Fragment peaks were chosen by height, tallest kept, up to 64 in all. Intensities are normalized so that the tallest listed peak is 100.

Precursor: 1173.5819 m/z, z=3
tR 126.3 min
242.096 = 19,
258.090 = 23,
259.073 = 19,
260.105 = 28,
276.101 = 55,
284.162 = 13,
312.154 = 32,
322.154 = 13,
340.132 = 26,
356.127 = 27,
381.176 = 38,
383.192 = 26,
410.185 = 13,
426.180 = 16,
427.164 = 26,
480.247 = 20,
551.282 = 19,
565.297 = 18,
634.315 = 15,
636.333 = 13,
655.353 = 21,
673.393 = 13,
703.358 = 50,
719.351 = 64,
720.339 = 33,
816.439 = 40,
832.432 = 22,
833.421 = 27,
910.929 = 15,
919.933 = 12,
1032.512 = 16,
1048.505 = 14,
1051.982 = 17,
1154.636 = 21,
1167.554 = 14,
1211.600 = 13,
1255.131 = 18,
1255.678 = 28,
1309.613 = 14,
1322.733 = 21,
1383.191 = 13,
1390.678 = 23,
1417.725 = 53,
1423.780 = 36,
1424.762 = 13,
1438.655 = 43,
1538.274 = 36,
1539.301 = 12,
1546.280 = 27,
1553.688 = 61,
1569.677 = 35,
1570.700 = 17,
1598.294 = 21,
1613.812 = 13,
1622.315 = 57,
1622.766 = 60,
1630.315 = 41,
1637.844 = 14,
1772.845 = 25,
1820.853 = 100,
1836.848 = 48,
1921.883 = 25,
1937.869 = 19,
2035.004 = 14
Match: QM(ox)PAPDVATVAATSKLTPAVN(deam)ENYTDIPVSNMR - 90%
Theoretical neutral mass: 3517.7069 Da; Backbone bonds with an ion: 12 of 32; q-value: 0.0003; Precursor neutral mass: 3517.724 Da; Order not shown by the fragments: Q1-M2, P3-A4, P5-A11, A12-K15, P18-V20, N23-Y24, T25-D26, P28-R33
Ions assigned:
y16	1820.85
y13	1553.69
y31++	1622.32
b2	276.10
y6	703.36
y12	1438.66
y7	816.44
internal-PAPD	381.18
y29++	1538.27
internal-PDV	312.15
b3-NH3	356.13
b4-NH3	427.16
internal-APDV	383.19
y17	1921.88
b2-H2O	258.09
b31-H2O++	1598.29
internal-PAPDV	480.25
b2-NH3	259.07
internal-PAPDVA	551.28
y9	1032.51
b4-H2O	426.18
y16++	910.93
y11	1309.61
y18	2035.00
y22++	1211.60
y31-NH3++	1613.81
internal-PVS	284.16

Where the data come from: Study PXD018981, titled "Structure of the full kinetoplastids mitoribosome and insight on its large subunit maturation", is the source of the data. Species listed for the study: Leishmania tarentolae and Trypanosoma cruzi cruzi. Digestion enzyme: trypsin. Mass spectrometer: Q Exactive.